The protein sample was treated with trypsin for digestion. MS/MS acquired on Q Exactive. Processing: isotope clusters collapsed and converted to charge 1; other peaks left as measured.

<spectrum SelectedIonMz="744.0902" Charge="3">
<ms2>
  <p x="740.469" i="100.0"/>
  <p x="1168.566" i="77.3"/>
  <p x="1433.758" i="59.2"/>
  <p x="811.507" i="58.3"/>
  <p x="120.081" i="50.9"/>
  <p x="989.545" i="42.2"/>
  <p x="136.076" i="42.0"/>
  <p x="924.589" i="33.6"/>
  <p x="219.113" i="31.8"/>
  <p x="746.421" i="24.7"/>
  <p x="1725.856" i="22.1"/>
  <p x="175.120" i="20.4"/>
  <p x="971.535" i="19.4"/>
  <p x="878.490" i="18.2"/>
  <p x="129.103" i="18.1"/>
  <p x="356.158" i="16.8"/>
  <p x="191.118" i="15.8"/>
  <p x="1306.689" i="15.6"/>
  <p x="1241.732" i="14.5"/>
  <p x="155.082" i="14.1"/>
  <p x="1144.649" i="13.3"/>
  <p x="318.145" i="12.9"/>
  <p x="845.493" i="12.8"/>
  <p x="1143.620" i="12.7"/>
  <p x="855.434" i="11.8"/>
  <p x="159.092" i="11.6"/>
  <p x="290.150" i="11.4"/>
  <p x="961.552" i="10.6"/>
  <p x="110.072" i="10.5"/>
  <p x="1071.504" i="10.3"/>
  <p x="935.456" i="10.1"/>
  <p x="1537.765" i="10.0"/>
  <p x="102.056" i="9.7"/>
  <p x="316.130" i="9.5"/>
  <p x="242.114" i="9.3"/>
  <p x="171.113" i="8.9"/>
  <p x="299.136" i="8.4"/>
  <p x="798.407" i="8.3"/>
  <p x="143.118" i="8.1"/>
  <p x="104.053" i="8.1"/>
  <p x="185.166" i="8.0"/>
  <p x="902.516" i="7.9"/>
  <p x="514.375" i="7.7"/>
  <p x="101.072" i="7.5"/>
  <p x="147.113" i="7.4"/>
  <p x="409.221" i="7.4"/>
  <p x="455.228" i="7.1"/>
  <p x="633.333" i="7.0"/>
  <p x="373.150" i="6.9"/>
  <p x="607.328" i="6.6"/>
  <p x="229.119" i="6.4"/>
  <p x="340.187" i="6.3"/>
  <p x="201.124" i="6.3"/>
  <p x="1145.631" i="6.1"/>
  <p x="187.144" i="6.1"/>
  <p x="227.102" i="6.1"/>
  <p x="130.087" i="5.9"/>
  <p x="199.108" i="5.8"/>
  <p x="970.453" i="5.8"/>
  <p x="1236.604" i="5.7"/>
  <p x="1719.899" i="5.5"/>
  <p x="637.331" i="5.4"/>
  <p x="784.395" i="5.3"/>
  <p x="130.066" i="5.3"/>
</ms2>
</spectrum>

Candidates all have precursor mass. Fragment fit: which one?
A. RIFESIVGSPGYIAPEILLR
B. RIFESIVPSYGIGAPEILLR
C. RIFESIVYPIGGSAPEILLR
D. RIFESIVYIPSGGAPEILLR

A, which is RIFESIVGSPGYIAPEILLR.

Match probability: 0.99
Peak labels:
- 102.056: imm(E)
- 120.081: imm(F)
- 136.076: imm(Y)
- 155.082: internal-PG
- 175.120: y1
- 199.108: internal-PE-CO
- 201.124: internal-SI
- 227.102: internal-PE
- 242.114: internal-GSP
- 299.136: internal-GSPG
- 318.145: internal-PGY
- 340.187: internal-PEI
- 514.375: y4
- 633.333: b5
- 740.469: y6
- 746.421: b6
- 811.507: y7
- 845.493: b7
- 902.516: b8
- 924.589: y8
- 961.552: a9
- 971.535: b9-H2O
- 989.545: b9
- 1143.620: b11
- 1241.732: y11
- 1306.689: b12